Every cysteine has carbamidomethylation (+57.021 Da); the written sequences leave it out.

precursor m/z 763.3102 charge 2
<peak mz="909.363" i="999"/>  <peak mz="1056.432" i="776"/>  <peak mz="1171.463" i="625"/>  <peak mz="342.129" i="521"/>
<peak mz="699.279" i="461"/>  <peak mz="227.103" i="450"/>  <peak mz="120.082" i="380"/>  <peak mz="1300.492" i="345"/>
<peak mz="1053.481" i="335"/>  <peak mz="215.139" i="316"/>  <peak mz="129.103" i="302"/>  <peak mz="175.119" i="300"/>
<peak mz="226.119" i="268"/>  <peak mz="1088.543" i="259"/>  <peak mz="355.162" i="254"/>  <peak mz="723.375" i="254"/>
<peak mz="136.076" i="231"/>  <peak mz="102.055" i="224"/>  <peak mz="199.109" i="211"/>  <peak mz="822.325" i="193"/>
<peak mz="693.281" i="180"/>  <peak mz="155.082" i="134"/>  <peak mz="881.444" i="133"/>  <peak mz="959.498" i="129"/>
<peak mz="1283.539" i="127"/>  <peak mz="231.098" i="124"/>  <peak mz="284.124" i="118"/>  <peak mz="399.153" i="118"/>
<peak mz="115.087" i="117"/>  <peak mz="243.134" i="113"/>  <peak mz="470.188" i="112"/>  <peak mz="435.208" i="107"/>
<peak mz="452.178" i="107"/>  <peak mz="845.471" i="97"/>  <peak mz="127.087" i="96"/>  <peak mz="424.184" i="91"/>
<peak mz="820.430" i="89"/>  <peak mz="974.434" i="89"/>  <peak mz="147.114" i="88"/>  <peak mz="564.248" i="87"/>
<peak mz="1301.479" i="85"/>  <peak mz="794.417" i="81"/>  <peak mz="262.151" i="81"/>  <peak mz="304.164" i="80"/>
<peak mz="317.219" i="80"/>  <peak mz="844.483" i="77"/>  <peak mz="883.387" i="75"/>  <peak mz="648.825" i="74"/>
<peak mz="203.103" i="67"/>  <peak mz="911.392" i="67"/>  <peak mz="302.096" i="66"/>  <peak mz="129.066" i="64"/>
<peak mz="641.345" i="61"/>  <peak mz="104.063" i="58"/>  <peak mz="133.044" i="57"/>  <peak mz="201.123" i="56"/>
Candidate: AGPEDFSEEEMER
P(correct): 0.99
Mods: none | Molecular formula: C62H92N16O27S | Calculated monoisotopic mass: 1524.6039 Da | Backbone bonds with an ion: 11 of 12 | Neutral mass: 1524.606 Da
Peak labels:
m/z 175.119: y1
m/z 304.164: y2
m/z 435.208: y3
m/z 564.248: y4
m/z 693.281: y5
m/z 822.325: y6
m/z 909.363: y7
m/z 1056.432: y8
m/z 1171.463: y9
m/z 1300.492: y10
m/z 699.279: y11++
m/z 129.066: b2
m/z 226.119: b3
m/z 355.162: b4
m/z 470.188: b5
m/z 452.178: b5-H2O
m/z 127.087: internal GP-CO
m/z 155.082: internal GP
m/z 199.109: internal PE-CO
m/z 227.103: internal PE
m/z 284.124: internal GPE
m/z 342.129: internal PED
m/z 399.153: internal GPED
m/z 102.055: Imm-E
m/z 120.082: Imm-F

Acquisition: Organism(s): Homo sapiens. Experimental condition: material: cell line. Tandem mass spectra were obtained by HCD.